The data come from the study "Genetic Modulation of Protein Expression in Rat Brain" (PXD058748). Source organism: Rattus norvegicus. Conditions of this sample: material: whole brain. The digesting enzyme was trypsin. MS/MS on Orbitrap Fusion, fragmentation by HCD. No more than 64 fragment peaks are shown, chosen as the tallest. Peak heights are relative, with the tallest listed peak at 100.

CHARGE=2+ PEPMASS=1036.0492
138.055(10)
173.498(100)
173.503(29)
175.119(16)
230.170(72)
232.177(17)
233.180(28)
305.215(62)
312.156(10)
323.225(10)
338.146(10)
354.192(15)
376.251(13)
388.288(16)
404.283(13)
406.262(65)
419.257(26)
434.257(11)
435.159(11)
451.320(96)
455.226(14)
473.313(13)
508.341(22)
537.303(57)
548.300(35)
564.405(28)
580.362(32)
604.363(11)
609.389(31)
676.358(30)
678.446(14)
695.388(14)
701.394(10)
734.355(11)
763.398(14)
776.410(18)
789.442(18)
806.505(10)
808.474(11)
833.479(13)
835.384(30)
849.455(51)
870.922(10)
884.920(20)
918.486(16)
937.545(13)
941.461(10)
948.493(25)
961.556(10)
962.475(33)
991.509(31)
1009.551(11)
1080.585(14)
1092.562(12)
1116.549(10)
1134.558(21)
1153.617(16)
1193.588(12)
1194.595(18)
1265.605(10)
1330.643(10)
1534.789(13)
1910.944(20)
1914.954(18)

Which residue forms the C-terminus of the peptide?
Lysine (K).

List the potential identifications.
(+304.21)-NEQLESEMQNLK(+304.21)
P(correct): 0.99

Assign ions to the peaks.
y1	451.32
cleaved tag	305.22
b2	548.30
b3	676.36
y2	564.41
b1	419.26
b7	1134.56
b4	789.44
y7	1153.62
b5	918.49
y3	678.45
y5	937.55
y4	806.51
b8	1265.61
b7-H2O	1116.55

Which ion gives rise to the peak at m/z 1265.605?
What appears at m/z 1265.605 is b8, namely the first 8 residues (NEQLESEM), charge 1+.

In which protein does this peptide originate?
Golgin B1 (Golgb1, G3V6A8), residues 1928 to 1939.